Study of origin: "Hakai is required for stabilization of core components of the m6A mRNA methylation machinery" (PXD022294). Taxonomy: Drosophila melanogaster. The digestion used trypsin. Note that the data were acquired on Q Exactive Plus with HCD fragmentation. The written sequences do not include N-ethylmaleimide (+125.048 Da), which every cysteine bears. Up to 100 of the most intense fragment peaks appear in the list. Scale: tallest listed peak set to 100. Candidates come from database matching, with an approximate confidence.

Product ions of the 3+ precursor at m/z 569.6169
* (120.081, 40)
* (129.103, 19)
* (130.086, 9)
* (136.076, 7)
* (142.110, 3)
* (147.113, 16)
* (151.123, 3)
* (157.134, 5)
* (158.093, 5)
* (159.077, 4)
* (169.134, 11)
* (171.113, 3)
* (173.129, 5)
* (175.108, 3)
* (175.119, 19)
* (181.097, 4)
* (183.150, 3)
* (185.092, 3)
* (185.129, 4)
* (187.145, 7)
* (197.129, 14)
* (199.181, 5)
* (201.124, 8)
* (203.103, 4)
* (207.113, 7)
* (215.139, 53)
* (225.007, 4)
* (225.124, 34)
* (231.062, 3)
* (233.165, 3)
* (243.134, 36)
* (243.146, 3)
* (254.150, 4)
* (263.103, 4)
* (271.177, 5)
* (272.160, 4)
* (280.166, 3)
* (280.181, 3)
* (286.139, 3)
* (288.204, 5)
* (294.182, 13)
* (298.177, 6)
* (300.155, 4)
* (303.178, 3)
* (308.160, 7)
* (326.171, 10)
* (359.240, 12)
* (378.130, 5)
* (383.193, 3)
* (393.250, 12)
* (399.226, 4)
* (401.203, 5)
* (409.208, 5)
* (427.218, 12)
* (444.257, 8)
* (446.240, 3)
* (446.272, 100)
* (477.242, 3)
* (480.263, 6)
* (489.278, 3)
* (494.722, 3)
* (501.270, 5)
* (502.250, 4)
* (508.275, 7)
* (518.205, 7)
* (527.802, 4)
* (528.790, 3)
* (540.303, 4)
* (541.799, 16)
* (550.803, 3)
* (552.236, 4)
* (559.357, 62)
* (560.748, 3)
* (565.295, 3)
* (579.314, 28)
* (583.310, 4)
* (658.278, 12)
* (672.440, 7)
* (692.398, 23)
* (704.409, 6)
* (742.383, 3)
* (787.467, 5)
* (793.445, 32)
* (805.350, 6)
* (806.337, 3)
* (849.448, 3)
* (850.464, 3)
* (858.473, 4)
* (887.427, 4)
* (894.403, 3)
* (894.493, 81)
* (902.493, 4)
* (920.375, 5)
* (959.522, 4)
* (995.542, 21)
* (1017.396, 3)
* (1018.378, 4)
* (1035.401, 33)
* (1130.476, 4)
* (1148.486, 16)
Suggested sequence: GGDNKGEFDDLISALR [secure]
Formula: C72H115N21O27
Calculated mass: 1705.8271 Da
Cleavages seen: 9 of 15
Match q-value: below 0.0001
Source protein: Dishevelled associated activator of morphogenesis, isoform D (DAAM, M9MSM5)
Position in protein: 1393-1408
Protein's organism: Drosophila melanogaster
Neutral mass: 1705.829 Da
Order not shown by the fragments: G1-E7
Matched peaks: 446.272 = y4, 559.357 = y5, 120.081 = immonium F, 1035.401 = b10, 175.119 = y1, 1148.486 = b11, 658.278 = b7, 359.240 = y3, 672.440 = y6, 518.205 = b10^2, 805.350 = b8, 158.093 = y1-17, 271.177 = y2-17, 378.130 = FDD internal, 787.467 = y7, 288.204 = y2, 920.375 = b9, 902.493 = y8, 254.150 = ISA-18 internal, 1018.378 = b10-17, 1130.476 = b11-18, 272.160 = ISA internal, 1017.396 = b10-18, 280.181 = y5^2